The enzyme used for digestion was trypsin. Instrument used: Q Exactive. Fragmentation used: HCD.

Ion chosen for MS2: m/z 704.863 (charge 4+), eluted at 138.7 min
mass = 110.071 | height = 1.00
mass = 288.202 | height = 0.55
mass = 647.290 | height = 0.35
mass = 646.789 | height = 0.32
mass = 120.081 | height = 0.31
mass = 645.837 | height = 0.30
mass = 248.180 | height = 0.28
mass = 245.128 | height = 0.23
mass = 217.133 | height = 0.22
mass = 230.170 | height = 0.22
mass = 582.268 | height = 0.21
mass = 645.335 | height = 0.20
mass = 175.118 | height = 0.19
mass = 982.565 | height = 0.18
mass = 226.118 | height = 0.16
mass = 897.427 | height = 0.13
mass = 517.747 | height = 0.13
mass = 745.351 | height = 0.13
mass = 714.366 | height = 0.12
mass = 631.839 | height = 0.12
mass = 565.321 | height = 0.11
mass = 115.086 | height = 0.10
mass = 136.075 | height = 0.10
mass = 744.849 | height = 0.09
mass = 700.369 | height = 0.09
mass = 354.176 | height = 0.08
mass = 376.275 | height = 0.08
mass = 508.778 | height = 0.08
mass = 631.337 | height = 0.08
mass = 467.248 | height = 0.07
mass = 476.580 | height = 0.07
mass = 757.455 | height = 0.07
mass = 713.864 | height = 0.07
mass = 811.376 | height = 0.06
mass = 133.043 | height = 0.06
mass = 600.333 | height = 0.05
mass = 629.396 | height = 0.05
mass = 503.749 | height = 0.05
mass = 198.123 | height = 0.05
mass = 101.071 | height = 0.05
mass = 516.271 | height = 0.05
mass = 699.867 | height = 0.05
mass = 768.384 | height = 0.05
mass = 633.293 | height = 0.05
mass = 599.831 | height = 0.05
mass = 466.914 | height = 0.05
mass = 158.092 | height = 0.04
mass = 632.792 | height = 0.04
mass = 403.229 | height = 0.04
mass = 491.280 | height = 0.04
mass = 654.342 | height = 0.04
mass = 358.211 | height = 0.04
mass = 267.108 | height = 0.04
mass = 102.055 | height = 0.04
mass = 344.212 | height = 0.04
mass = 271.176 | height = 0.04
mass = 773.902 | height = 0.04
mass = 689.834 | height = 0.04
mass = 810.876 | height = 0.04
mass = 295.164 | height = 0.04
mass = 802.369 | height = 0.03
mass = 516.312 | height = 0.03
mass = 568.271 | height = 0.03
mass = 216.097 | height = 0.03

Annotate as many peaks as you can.
mz,ion
175.118,y1
288.202,y2
403.229,y3
516.312,y4
629.396,y5
757.455,y6
982.565,y8
344.212,b1
491.280,b2
654.342,b3
768.384,b4
897.427,b5
517.747,b6 2+
582.268,b7 2+
646.789,b8 2+
810.876,b11 2+
158.092,y1-NH3
271.176,y2-NH3
744.849,b10-H2O 2+
802.369,b11-NH3 2+
198.123,int. PQ-CO
216.097,int. TN
226.118,int. PQ
267.108,int. EH
354.176,int. PQQ
101.071,imm. Q
102.055,imm. E
110.071,imm. H
120.081,imm. F
136.075,imm. Y
230.170,tag ion
647.290,b8 2+ isotope
745.351,b10-H2O 2+ isotope
811.376,b11 2+ isotope

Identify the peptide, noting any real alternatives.
[+229.1629]-NFYNEHEEITNLTPQQLIDLR (0.99)

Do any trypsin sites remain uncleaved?
None.